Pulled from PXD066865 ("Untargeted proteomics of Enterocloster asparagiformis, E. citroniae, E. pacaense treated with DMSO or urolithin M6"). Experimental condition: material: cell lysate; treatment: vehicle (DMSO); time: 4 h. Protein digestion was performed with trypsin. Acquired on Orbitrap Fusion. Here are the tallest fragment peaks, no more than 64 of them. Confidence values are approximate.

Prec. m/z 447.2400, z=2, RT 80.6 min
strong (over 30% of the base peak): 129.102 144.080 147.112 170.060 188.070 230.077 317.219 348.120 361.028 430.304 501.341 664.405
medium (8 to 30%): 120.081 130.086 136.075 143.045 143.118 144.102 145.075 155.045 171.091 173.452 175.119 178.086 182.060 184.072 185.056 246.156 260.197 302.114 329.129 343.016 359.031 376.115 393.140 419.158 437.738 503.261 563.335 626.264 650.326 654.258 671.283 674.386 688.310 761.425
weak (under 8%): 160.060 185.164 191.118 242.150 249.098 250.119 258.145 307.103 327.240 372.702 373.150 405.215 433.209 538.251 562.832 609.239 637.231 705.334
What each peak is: {"147.112": "y_1", "317.219": "y_3", "430.304": "y_4", "664.405": "y_6", "230.077": "b_2", "129.102": "y_1-H2O", "130.086": "y_1-NH3", "761.425": "y_7-H2O", "120.081": "F immonium"}
Call: NDFSIAVK
Est. probability: 0.90
Mods: none; Chemical formula: C40H64N10O13; Matched intensity: 28%; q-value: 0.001; Order not shown by the fragments: N1-D2, F3-S4, A6-V7